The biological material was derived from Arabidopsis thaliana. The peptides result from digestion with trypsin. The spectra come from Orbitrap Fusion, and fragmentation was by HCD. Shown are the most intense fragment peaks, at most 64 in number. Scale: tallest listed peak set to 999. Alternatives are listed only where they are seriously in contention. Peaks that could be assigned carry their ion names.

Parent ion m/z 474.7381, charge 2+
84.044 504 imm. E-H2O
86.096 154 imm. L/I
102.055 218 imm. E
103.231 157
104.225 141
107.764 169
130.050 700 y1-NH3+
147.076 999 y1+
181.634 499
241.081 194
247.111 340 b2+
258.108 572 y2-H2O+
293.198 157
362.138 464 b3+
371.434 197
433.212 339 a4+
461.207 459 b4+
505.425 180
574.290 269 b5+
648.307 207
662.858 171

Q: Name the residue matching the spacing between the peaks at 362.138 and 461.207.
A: The gap comes to 99.069. The residue that fits is valine (V), residue mass 99.068.

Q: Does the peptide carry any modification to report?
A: Yes, the peptide carries oxidation on M1.

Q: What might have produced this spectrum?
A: {"M[+15.9949]VDVLVEQ": 0.99}

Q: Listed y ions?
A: y1.

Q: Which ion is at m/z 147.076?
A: Peak m/z 147.076 -> y1+: the last residue (Q), charge 1+.

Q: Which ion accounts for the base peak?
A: The annotation at m/z 147.076 is y1+, which stands for the last residue (Q), charge 1+.